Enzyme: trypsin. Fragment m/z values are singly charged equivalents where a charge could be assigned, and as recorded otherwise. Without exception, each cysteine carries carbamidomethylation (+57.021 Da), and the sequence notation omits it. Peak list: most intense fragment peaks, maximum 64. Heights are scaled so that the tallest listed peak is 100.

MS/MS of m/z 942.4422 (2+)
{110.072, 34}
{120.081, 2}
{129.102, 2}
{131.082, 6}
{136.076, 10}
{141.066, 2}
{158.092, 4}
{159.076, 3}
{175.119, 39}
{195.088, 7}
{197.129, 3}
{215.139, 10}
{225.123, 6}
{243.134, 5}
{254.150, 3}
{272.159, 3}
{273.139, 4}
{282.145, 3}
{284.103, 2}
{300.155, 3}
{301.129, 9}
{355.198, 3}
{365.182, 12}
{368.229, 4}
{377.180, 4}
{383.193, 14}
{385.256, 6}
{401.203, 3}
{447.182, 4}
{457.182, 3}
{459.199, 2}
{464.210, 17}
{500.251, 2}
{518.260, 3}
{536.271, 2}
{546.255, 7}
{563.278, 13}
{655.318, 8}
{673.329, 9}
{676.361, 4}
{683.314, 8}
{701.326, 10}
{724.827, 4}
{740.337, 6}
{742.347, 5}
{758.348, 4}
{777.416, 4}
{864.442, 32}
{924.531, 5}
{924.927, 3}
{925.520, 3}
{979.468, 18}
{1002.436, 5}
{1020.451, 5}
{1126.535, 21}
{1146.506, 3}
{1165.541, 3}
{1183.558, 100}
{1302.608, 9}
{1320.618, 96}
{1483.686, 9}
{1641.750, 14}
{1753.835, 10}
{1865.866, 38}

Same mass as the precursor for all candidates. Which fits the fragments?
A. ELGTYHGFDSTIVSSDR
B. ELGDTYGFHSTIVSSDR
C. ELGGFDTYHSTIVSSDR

Candidate A. Matches (b and y ions) = 20 for A, 11 for B and 11 for C.

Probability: 0.99
Peak labels: imm H (110.072); imm F (120.081); int GT-28 (131.082); imm Y (136.076); int GT-18 (141.066); y1-17 (158.092); int GT (159.076); y1 (175.119); int HG (195.088); a2 (215.139); b2-18 (225.123); b2 (243.134); a3 (272.159); b3-18 (282.145); b3 (300.155); int YH (301.129); y3 (377.180); b4-18 (383.193); b4 (401.203); y4-17 (447.182); int HGFD (457.182); int GTYH (459.199); y4 (464.210); b5-18 (546.255); y5 (563.278); a6 (673.329); y6 (676.361); b6-18 (683.314); b6 (701.326); b7-18 (740.337); y13^2 (742.347); b7 (758.348); y7 (777.416); y8 (864.442); y9 (979.468); b9-18 (1002.436); b9 (1020.451); y10 (1126.535); y11-18 (1165.541); y11 (1183.558); y12-18 (1302.608); y12 (1320.618); y13 (1483.686); y15 (1641.750)